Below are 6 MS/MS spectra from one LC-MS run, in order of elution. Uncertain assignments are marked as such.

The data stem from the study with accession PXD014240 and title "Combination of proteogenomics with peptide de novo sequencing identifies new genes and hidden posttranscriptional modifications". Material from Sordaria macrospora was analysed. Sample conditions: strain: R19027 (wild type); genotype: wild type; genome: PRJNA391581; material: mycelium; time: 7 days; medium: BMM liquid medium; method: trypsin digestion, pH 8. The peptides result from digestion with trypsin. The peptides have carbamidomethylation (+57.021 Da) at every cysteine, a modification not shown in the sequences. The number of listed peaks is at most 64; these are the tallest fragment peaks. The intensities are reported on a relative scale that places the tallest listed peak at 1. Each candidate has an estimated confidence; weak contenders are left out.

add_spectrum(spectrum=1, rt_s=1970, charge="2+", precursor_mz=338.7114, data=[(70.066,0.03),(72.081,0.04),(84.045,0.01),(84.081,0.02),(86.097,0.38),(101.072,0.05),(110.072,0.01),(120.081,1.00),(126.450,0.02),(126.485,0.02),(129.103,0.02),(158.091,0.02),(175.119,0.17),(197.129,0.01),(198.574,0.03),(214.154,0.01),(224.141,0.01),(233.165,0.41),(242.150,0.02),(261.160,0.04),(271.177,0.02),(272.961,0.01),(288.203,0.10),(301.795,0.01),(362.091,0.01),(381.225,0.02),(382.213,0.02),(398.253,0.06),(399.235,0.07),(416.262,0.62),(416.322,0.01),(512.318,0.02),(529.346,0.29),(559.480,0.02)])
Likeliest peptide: unidentified
Neutral mass: 675.408 Da

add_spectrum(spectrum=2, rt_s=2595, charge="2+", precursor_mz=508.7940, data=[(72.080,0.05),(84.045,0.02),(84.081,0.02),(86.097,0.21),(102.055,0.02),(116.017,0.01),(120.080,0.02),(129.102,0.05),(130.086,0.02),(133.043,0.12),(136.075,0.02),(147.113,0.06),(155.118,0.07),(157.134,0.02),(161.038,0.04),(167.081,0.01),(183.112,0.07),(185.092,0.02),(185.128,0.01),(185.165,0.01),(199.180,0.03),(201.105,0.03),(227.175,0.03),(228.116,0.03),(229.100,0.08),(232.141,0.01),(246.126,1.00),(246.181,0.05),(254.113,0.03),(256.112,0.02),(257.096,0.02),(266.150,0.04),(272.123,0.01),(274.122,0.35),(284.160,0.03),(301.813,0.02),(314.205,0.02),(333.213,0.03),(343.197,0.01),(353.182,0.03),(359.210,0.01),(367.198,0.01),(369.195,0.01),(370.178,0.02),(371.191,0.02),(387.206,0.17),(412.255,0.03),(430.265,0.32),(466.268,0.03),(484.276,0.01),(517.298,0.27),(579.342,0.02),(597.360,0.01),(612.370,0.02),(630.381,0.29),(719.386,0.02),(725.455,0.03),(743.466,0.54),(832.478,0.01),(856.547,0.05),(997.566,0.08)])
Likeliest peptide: no confident match
Neutral mass: 1015.573 Da

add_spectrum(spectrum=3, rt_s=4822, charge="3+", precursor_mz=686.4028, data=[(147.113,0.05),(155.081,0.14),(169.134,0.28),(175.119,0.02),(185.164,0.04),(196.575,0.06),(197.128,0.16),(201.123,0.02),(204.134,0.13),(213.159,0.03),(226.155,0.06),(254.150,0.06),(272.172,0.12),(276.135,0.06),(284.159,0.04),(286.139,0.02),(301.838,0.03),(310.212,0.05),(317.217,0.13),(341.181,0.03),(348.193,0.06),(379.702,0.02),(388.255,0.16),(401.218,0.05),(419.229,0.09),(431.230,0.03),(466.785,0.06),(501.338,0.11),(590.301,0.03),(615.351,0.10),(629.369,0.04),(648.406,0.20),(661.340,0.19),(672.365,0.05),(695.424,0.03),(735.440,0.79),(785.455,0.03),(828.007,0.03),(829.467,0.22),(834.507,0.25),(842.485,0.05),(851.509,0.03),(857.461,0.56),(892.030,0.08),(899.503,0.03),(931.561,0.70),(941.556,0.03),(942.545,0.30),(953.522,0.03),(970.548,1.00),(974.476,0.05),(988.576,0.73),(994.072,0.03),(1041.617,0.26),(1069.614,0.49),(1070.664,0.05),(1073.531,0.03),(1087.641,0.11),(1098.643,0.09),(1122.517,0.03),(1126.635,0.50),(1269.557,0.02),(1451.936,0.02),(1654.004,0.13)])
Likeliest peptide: unidentified
Neutral mass: 2056.187 Da

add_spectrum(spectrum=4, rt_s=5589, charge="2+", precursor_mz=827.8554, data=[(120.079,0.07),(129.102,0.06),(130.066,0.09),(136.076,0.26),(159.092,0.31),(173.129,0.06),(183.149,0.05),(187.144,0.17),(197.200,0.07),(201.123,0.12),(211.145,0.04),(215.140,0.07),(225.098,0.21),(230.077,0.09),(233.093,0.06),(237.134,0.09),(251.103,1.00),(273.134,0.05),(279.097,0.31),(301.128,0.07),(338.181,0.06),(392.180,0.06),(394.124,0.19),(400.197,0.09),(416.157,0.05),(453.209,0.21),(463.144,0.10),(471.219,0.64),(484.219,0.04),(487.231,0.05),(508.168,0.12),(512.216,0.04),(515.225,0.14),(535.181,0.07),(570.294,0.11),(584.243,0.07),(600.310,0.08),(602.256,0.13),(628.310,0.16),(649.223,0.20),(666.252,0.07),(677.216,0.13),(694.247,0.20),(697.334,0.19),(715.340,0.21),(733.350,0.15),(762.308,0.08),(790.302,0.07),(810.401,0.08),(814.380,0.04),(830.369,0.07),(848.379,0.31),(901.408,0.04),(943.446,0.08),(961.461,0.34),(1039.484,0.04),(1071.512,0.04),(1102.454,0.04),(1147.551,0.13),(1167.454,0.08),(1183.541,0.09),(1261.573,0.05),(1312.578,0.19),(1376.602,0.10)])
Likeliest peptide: none found
Neutral mass: 1653.696 Da

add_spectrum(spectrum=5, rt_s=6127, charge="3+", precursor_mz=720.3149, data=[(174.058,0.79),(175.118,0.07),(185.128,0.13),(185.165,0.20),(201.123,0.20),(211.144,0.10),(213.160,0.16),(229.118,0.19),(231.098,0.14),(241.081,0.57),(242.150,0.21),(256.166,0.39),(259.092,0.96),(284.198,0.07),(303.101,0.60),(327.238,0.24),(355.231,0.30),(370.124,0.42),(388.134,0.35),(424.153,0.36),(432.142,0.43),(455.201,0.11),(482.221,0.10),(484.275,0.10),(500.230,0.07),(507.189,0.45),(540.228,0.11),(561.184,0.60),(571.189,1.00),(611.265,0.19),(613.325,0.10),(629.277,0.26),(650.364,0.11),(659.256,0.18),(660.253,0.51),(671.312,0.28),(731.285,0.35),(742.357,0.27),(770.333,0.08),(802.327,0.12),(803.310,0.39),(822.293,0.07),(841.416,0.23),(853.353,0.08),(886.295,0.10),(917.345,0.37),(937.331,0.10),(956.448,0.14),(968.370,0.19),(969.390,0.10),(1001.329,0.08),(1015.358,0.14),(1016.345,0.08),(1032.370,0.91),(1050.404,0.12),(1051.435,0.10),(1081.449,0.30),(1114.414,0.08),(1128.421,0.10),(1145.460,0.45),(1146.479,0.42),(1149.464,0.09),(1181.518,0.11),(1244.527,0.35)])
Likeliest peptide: unknown
Neutral mass: 2157.923 Da

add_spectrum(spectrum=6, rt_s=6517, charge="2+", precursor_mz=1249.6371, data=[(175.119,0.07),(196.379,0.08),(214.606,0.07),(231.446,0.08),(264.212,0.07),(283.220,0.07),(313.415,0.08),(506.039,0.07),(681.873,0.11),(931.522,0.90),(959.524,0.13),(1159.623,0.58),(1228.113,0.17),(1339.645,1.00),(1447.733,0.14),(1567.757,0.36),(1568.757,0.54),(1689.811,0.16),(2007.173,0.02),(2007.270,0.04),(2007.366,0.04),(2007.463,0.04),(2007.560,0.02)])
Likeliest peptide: no reliable match
Neutral mass: 2497.260 Da